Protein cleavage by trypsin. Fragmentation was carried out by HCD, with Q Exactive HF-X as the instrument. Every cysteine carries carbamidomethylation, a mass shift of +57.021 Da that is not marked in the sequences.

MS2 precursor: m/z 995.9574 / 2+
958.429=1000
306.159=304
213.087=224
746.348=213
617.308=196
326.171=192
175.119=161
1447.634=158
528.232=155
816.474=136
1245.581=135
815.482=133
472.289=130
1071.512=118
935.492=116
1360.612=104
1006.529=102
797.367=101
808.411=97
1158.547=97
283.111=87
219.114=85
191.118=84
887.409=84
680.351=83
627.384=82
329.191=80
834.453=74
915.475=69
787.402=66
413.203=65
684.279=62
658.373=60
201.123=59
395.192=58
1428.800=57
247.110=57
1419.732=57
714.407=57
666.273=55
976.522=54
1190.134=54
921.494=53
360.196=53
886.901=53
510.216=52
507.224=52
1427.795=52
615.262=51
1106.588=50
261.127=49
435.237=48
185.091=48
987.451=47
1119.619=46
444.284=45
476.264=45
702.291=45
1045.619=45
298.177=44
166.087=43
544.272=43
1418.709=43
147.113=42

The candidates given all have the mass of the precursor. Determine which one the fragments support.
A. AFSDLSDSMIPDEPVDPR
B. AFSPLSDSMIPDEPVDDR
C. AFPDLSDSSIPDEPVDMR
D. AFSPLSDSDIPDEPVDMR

(C)

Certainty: 99%
Ion assignments: 175.119 -> y1; 185.091 -> internal PD-CO; 191.118 -> a2; 201.123 -> internal LS; 213.087 -> internal PD; 219.114 -> b2; 298.177 -> internal SIP; 306.159 -> y2; 326.171 -> internal PDL; 413.203 -> internal PDLS; 528.232 -> internal PDLSD; 544.272 -> b5; 615.262 -> internal PDLSDS; 617.308 -> y5; 746.348 -> b7; 886.901 -> y16^2; 887.409 -> y16^2 iso1; 958.429 -> y8; 987.451 -> precursor-NH3^2; 1071.512 -> y9; 1158.547 -> y10; 1245.581 -> b12; 1360.612 -> y12; 1447.634 -> y13